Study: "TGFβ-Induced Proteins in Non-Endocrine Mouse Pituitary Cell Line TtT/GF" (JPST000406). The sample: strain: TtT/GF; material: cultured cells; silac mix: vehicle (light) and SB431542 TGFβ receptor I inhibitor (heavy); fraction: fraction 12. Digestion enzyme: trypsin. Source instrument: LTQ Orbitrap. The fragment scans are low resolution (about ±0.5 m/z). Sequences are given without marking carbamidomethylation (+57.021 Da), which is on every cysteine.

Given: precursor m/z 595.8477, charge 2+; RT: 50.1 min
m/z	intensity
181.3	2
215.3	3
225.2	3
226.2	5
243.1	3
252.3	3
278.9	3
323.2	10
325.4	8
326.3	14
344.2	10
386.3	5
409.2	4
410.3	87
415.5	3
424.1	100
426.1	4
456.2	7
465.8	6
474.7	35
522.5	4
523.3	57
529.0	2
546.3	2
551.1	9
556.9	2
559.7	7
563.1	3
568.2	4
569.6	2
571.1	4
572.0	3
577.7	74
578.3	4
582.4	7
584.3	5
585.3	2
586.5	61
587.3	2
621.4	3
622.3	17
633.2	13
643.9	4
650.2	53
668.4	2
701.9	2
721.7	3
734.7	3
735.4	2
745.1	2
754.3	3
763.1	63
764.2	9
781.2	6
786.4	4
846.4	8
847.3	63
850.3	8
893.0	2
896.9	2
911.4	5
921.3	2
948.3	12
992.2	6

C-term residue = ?
The residue is arginine (R).

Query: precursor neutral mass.
First m/z − 1.00728, then × 2: 1189.681 Da.

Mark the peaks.
225.2 → b2-H2O
243.1 → b2
252.3 → y2
323.2 → y3
326.3 → b3-H2O
344.2 → b3
410.3 → y4
424.1 → y8++
474.7 → y9++
523.3 → y5
551.1 → b5-H2O
586.5 → precursor-H2O++
622.3 → y6
650.2 → b6-H2O
668.4 → b6
847.3 → y8
948.3 → y9

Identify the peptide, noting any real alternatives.
1) ELTPQVISAAR(+6.02) | 99%